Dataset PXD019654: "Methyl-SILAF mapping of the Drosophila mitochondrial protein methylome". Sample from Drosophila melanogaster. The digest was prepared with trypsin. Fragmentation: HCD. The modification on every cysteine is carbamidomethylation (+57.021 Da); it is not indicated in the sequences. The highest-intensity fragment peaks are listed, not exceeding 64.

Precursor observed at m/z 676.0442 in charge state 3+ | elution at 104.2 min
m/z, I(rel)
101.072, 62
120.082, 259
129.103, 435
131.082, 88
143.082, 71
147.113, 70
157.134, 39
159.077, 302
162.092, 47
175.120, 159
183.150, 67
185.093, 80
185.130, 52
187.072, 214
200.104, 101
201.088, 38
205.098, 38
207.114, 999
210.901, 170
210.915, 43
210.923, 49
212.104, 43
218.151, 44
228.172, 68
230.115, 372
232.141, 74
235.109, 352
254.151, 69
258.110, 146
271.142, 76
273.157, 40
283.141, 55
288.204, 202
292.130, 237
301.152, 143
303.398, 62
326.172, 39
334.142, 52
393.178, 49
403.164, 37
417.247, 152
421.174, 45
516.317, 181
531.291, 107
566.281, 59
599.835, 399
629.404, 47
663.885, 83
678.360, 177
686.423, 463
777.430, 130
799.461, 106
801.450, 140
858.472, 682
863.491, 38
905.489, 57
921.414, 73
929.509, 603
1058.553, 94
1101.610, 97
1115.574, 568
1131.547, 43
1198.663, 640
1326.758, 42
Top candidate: SAAAQATVKPPVQVFGLEGR
Reliability: confident, 99%
Competing matches: none found
Mods: none
Formula: C90H148N26O27
Calculated monoisotopic mass: 2025.1007 Da
Share of listed intensity explained: 34%
Backbone bonds with an ion: 13 of 19
Organism: Drosophila melanogaster
Specificity: one end was not made by the enzyme
Order not shown by the fragments: S1-A2, A6-V8, P11-V12, G16-E18
Labelled peaks: imm Q at 101.072; imm F at 120.082; a2 at 131.082; b2 at 159.077; y1 at 175.120; b3-H2O at 212.104; b3 at 230.115; y2 at 232.141; int(AAQ) at 271.142; a4 at 273.157; b4-H2O at 283.141; b4 at 301.152; y5 at 531.291; y11^2 at 599.835; y12^2 at 663.885; y6 at 678.360; y7 at 777.430; y15^2 at 799.461; y16^2 at 863.491; y8 at 905.489; y10 at 1101.610; y11 at 1198.663; y12 at 1326.758